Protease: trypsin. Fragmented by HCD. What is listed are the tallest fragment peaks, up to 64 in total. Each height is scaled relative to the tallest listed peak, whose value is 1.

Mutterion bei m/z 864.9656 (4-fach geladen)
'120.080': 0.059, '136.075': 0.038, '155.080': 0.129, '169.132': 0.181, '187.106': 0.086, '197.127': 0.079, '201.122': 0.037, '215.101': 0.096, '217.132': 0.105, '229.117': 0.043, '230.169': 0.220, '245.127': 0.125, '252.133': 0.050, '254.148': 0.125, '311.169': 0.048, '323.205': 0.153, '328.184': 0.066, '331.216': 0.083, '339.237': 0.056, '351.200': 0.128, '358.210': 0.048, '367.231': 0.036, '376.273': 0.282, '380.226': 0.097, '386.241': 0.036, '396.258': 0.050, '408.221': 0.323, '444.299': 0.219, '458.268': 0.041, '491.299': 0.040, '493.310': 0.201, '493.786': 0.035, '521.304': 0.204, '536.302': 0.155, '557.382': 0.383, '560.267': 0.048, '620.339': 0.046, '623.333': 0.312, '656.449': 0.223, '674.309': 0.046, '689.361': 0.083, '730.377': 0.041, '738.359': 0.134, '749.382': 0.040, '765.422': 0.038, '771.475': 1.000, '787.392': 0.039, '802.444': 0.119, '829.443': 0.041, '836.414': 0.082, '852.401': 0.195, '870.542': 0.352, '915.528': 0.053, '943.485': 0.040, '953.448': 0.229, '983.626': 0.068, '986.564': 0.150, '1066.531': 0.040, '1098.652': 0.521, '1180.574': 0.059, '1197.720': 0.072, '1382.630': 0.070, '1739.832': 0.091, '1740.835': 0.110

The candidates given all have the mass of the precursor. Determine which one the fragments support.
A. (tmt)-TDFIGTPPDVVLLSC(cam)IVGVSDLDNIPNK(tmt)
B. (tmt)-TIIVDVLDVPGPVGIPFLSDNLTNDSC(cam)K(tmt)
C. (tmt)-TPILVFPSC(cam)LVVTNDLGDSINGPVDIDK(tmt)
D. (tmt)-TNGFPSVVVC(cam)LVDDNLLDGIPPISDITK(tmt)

B, that is, (tmt)-TIIVDVLDVPGPVGIPFLSDNLTNDSC(cam)K(tmt). Compare the matched b and y ions: 2 for A, 19 for B, 5 for C and 2 for D.

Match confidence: 0.99
Peaks accounted for: 120.08 (Imm-F), 155.08 (int. PG), 169.13 (int. VP-28), 187.11 (int. VD-28), 197.13 (int. VP), 201.12 (int. LS), 215.10 (int. VD), 217.13 (int. PF-28), 229.12 (int. LD), 230.17 (cleaved tag), 245.13 (int. PF), 252.13 (int. PGP), 254.15 (int. VPG), 311.17 (int. GPVG), 328.18 (int. IVD), 331.22 (b1), 351.20 (int. VPGP), 358.21 (int. IPF), 367.23 (int. PVGI), 376.27 (y1), 408.22 (int. PGPVG), 444.30 (b2), 521.30 (int. PGPVGI), 536.30 (y2), 557.38 (b3), 560.27 (int. PFLSD), 623.33 (y3), 656.45 (b4), 674.31 (int. PFLSDN), 738.36 (y4), 771.48 (b5), 852.40 (y5), 870.54 (b6), 953.45 (y6), 983.63 (b7), 1066.53 (y7), 1098.65 (b8), 1180.57 (y8), 1197.72 (b9), 1382.63 (y10), 1739.83 (y13), 1740.84 (y13 iso1)